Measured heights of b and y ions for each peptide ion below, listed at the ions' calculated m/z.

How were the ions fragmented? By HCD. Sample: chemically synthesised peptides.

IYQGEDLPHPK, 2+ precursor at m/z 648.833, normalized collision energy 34
x=147.113 y=91 <y1>
x=244.166 y=654 <y2>
x=277.155 y=222 <b2>
x=381.224 y=138 <y3>
x=405.213 y=52 <b3>
x=478.277 y=593 <y4>
x=510.759 y=46 <y9^2>
x=591.361 y=321 <y5>
x=592.291 y=58 <y10^2>
x=706.388 y=204 <y6>
x=835.431 y=124 <y7>
x=892.452 y=999 <y8>
x=1020.511 y=329 <y9>
x=1183.574 y=128 <y10>

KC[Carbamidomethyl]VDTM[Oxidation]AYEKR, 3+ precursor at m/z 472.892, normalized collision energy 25
x=152.111 y=99 <y2^2>
x=175.119 y=65 <y1>
x=216.632 y=9 <y3^2>
x=289.133 y=46 <b2>
x=298.164 y=114 <y4^2>
x=302.642 y=14 <b5^2>
x=303.214 y=179 <y2>
x=333.682 y=98 <y5^2>
x=376.159 y=98 <b6^2>
x=388.201 y=21 <b3>
x=407.200 y=92 <y6^2>
x=411.678 y=28 <b7^2>
x=432.257 y=236 <y3>
x=457.724 y=310 <y7^2>
x=493.210 y=7 <b8^2>
x=503.228 y=148 <b4>
x=515.237 y=117 <y8^2>
x=557.731 y=6 <b9^2>
x=564.771 y=320 <y9^2>
x=595.320 y=349 <y4>
x=604.276 y=197 <b5>
x=644.787 y=999 <y10^2>
x=666.357 y=389 <y5>
x=751.311 y=86 <b6>
x=813.392 y=19 <y6>
x=822.348 y=86 <b7>
x=914.440 y=29 <y7>
x=985.412 y=7 <b8>
x=1029.467 y=65 <y8>
x=1114.454 y=42 <b9>
x=1128.535 y=4 <y9>

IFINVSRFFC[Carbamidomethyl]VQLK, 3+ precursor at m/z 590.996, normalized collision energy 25
x=147.113 y=49 <y1>
x=260.197 y=11 <y2>
x=261.160 y=241 <b2>
x=374.244 y=10 <b3>
x=592.816 y=81 <y9^2>
x=642.350 y=82 <y10^2>
x=647.354 y=18 <y5>
x=699.372 y=361 <y11^2>
x=755.914 y=999 <y12^2>
x=829.448 y=358 <y13^2>